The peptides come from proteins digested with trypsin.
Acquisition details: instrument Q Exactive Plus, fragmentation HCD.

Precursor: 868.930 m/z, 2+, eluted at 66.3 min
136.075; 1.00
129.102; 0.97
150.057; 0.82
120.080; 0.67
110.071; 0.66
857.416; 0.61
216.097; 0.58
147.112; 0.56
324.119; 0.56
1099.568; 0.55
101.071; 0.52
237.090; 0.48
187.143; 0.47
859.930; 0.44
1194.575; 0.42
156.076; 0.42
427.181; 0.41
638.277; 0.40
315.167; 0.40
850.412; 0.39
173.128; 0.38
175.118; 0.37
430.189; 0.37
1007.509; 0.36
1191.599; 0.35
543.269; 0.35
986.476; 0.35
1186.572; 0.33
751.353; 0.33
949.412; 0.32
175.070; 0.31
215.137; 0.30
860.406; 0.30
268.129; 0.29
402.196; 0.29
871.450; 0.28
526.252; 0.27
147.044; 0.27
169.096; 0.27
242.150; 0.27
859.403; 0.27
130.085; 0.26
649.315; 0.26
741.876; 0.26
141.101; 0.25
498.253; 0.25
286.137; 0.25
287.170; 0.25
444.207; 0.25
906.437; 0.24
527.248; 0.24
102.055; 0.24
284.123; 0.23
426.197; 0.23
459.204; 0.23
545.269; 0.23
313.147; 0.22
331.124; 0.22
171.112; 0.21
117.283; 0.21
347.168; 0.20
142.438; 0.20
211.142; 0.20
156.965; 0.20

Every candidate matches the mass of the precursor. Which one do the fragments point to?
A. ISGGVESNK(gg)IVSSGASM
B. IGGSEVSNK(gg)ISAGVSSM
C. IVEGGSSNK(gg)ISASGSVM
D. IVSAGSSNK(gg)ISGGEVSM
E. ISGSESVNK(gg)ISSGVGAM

B fits best.

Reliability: 99%
Peak assignments: 102.055: Imm-E, 150.057: y1, 171.112: b2, 216.097: SAG internal, 237.090: y2, 287.170: a4, 315.167: b4, 324.119: y3, 331.124: GGSE internal, 426.197: b5-H2O, 430.189: EVSN internal, 444.207: b5, 543.269: b6, 545.269: y10-H2O^2+, 638.277: y7, 649.315: b13-NH3^2+, 741.876: b15-H2O^2+, 751.353: y8, 859.930: parent-H2O^2+, 860.406: parent-NH3^2+, 986.476: b9, 1099.568: b10, 1194.575: y11